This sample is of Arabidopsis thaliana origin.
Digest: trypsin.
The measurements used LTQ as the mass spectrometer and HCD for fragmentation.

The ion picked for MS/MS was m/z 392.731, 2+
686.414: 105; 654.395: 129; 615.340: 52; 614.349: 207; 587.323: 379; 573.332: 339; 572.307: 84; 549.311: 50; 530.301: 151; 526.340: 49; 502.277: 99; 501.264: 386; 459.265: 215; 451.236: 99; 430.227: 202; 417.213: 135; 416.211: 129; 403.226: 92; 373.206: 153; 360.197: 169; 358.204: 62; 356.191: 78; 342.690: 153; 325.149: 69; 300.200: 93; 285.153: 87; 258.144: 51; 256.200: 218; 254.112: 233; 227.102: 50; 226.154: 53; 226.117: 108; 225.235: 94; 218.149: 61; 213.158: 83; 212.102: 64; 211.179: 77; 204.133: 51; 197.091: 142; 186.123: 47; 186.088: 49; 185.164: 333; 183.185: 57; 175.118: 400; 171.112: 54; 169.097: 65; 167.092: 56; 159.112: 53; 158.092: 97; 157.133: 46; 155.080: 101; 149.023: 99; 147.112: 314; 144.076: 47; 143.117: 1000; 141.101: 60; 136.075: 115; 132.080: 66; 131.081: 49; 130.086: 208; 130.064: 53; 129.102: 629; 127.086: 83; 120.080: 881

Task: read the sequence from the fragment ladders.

For the precursor at m/z 392.731 in charge state 2+, the neutral mass is 783.447 Da.

Starting from water plus a proton (19.018), the y series reads from the C-terminus:
y1 147.112: +128.094 = K
y3 373.206: +226.094 = a gap (could be E + P, in either order)
y4 430.227: +57.021 = G
y5 501.264: +71.037 = A
y6 614.349: +113.085 = L/I
Gap between the last y ion and the whole peptide (MH+): 170.11 = L/I with the terminal +57.02

That gives (+57.02)-LLAG[226.094]K; these steps do not settle the rest. Mass does not tell L from I, so L stands for either.

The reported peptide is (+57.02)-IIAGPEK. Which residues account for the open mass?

- PE: calculated 226.095, observed 226.094
Total: 783.449 Da calculated, 783.447 Da from the precursor.

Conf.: 90%
Interpreted peaks: y1-H2O 129.102 | y1-NH3 130.086 | a1 143.117 | y1 147.112 | b1 171.112 | int. AGP 226.117 | a2 256.200 | y2-H2O 258.144 | y3 373.206 | y4 430.227 | y5 501.264 | y6 614.349